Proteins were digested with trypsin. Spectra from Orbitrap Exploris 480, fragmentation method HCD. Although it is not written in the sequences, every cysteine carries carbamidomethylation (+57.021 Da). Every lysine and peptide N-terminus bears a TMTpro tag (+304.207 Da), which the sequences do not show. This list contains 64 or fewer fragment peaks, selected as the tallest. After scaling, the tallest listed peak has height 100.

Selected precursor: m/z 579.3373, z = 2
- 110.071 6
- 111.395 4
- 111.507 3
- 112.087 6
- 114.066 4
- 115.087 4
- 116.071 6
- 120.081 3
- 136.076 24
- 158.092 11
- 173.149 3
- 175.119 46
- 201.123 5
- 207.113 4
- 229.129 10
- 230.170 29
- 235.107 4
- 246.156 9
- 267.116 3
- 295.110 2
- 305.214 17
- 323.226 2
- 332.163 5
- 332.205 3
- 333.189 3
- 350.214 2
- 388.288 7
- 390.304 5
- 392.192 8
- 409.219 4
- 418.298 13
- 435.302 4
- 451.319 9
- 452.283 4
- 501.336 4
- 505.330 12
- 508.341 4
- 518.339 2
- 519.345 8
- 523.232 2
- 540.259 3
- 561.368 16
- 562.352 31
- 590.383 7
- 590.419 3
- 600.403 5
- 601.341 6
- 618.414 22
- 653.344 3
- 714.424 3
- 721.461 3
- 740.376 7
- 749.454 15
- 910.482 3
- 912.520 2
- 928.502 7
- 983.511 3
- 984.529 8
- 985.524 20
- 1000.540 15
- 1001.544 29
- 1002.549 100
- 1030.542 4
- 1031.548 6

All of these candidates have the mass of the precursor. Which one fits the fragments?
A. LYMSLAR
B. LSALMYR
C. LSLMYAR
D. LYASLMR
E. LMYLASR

The answer is C, LSLMYAR. For the b and y ions, the match counts are 5 for A, 5 for B, 11 for C, 3 for D and 4 for E.

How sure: confident
What each peak is: 175.119 -> y1 | 246.156 -> y2 | 409.219 -> y3 | 540.259 -> y4 | 653.344 -> y5 | 740.376 -> y6 | 418.298 -> b1 | 505.330 -> b2 | 618.414 -> b3 | 749.454 -> b4 | 912.520 -> b5 | 158.092 -> y1-NH3 | 229.129 -> y2-NH3 | 392.192 -> y3-NH3 | 523.232 -> y4-NH3 | 600.403 -> b3-H2O | 390.304 -> a1 | 590.419 -> a3 | 721.461 -> a4 | 332.163 -> SLM internal | 112.087 -> imm. R-NH3 | 136.076 -> imm. Y | 305.214 -> tag ion